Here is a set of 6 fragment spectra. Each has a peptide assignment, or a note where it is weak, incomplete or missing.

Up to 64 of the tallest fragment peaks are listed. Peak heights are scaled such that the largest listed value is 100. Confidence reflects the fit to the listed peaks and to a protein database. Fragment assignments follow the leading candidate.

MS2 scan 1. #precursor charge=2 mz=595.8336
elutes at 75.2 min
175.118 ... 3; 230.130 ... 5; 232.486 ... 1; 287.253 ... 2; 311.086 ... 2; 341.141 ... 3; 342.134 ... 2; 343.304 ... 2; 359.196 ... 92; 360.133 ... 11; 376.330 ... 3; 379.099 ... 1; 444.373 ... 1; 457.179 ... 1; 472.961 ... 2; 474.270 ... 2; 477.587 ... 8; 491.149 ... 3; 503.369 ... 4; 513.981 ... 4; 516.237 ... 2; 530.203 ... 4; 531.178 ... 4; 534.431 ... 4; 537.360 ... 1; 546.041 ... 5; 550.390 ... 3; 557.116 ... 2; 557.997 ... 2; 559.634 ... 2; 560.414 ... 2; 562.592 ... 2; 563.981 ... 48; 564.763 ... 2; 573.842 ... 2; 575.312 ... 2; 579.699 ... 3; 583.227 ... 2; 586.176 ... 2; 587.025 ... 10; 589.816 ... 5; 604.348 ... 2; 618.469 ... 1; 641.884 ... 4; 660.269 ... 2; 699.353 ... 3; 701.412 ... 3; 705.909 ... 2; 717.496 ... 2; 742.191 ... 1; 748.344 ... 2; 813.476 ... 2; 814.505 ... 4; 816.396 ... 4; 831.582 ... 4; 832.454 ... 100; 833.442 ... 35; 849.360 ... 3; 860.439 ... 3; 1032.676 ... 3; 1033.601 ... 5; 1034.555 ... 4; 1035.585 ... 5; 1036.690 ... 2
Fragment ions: 175.12 = y1 +R, 359.20 = y3 +PS, 860.44 = y8, 832.45 = b6
ID: [+229.1629]-TSLSVDPSR (prob. 60%)

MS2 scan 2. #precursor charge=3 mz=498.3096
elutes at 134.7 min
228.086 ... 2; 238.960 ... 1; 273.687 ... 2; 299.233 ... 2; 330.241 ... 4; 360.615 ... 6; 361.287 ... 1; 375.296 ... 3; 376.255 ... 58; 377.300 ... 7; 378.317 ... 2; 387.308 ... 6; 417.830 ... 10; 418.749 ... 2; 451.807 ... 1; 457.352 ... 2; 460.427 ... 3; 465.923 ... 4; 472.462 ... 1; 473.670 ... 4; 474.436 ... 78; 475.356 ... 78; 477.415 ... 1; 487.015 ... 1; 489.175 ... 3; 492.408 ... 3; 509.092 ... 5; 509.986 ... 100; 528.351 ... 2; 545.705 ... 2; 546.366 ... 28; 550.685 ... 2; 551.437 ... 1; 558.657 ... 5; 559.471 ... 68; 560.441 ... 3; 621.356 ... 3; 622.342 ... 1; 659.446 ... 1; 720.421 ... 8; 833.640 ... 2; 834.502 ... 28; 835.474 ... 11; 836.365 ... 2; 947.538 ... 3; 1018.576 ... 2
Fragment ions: 475.36 = y2 +VK[+229.1629], 546.37 = y3 +A, 273.69 = y3^2, 659.45 = y4 +L, 330.24 = y4^2, 621.36 = b3 +[+229.1629]-YDL, 720.42 = b4 +V, 947.54 = b6 +NL, 1018.58 = b7 +A
ID: [+229.1629]-YDLVNLAVK[+229.1629] (prob. 99%)
Monoisotopic mass: 1491.9067 Da | Source protein: Metalloreductase STEAP3 (STEAP3, Q658P3) | Position in protein: 331-339 | Taxon: Homo sapiens | Order not shown by the fragments: Y1-L3, V8-K9

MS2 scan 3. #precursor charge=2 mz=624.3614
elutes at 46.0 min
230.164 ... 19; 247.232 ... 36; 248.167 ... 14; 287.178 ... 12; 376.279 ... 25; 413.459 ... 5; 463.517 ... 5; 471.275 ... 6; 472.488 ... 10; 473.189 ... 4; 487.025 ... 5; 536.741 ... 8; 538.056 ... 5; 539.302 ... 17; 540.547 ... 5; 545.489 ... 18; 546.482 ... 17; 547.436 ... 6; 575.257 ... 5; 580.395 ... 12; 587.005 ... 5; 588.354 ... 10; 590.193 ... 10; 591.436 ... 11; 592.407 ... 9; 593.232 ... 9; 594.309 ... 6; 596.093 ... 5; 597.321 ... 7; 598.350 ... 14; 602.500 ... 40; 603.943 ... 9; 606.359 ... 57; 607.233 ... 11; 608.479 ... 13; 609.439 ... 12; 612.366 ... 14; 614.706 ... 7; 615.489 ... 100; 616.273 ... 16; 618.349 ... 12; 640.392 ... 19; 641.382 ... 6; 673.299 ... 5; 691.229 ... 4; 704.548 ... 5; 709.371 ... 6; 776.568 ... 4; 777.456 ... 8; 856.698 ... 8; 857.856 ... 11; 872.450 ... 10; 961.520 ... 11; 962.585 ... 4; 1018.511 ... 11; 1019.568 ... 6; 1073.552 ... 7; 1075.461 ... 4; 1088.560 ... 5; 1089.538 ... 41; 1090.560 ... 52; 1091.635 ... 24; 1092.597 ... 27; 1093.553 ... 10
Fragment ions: 376.28 = y1 +K[+229.1629], 640.39 = y3 +TY, 777.46 = y4 +H, 961.52 = y6 +PS, 471.28 = b3 +[+229.1629]-GPS, 709.37 = b5 +HT, 872.45 = b6 +Y
ID: [+229.1629]-GPSHTYK[+229.1629] (prob. 90%)
Monoisotopic mass: 1246.7076 Da | Source protein: Fibronectin type III domain-containing protein 3B (FNDC3B, Q53EP0) | Position in protein: 1010-1016 | Taxon: Homo sapiens | Order not shown by the fragments: P2-S3

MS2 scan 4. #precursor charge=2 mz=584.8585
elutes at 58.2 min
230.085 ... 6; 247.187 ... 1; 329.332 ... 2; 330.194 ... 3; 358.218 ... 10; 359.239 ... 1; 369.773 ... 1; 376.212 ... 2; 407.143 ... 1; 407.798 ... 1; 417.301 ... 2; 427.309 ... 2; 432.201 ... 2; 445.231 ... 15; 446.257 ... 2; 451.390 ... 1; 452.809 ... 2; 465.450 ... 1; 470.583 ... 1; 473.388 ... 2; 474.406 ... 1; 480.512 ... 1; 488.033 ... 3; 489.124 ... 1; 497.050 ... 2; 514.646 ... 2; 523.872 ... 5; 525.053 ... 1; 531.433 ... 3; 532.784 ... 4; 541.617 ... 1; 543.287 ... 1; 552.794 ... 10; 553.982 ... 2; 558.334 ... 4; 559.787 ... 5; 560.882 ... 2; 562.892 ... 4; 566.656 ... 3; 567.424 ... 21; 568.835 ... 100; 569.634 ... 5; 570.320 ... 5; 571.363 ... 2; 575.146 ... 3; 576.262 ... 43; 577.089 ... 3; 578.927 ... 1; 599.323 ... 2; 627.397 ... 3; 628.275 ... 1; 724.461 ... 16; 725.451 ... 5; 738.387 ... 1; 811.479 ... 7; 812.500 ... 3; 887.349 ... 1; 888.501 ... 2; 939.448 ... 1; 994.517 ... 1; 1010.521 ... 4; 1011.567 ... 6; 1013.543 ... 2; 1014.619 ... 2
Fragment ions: 627.40 = y4, 724.46 = y5 +P, 811.48 = y6 +S, 358.22 = b1 +[+229.1629]-Q, 599.32 = b4 +SPG, 359.24 = y1-NH3
ID: [+229.1629]-QSPGPPK[+229.1629] (prob. 90%)
Monoisotopic mass: 1167.7018 Da | Source protein: Transmembrane protein 132A (TMEM132A, Q24JP5) | Position in protein: 912-918 | Taxon: Homo sapiens | Order not shown by the fragments: P5-K7

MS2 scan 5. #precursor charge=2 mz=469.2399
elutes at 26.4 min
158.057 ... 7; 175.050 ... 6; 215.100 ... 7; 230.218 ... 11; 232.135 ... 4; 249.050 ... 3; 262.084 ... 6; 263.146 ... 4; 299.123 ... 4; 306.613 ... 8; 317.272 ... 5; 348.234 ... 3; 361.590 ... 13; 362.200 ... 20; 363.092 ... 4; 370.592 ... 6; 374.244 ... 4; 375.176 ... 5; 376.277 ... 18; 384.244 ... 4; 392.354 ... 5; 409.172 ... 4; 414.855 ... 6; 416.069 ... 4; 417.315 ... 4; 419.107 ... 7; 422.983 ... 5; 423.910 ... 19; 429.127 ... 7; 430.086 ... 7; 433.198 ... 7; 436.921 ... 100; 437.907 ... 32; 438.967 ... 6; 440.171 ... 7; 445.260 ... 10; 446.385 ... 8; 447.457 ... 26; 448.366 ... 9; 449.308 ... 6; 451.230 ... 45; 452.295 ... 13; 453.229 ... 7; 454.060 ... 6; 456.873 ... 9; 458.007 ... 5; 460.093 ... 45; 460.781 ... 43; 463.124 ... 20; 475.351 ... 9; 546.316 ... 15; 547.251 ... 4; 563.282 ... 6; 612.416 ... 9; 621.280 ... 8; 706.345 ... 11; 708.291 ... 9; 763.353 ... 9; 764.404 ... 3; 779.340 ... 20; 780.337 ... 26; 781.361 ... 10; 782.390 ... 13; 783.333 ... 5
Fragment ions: 232.14 = y2 +GR, 621.28 = y6, 445.26 = b3 +[+229.1629]-SGA, 546.32 = b4 +T, 706.35 = b5 +C[+57.0215], 763.35 = b6 +G, 547.25 = y5-NH3
ID: [+229.1629]-SGATC[+57.0215]GR (prob. 90%)
Monoisotopic mass: 936.4650 Da | Source protein: Methyl-CpG-binding domain protein 1 (MBD1, Q9UIS9) | Position in protein: 24-30 | Taxon: Homo sapiens | Order not shown by the fragments: G2-A3

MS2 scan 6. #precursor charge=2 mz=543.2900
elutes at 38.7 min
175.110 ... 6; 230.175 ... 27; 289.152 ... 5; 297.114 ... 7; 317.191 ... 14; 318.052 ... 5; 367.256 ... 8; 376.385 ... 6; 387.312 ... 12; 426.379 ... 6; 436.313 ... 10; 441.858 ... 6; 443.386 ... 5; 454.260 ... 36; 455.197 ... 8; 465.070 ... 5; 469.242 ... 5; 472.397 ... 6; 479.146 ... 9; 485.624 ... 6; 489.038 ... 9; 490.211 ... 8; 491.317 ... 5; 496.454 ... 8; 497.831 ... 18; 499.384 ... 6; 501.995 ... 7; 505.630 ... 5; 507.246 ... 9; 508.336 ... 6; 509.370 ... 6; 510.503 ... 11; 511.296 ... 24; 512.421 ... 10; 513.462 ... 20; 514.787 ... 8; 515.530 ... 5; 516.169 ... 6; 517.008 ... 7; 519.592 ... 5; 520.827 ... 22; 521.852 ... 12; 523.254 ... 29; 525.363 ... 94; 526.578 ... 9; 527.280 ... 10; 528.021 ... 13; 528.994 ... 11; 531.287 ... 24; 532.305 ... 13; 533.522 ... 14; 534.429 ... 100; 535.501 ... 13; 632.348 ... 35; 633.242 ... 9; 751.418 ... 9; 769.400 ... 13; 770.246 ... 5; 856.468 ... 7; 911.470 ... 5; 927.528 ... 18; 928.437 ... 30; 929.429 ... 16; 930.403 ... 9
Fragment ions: 769.40 = y6, 317.19 = b1 +[+229.1629]-S, 454.26 = b2 +H, 751.42 = b5 +PSL, 911.47 = b6 +C[+57.0215]
ID: [+229.1629]-SHPSLC[+57.0215]R (prob. 75%)

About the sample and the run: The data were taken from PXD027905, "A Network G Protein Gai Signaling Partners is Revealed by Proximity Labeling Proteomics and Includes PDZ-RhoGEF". Source species: Homo sapiens. The digestion used trypsin. Instrument = Orbitrap Fusion; fragmentation = CID.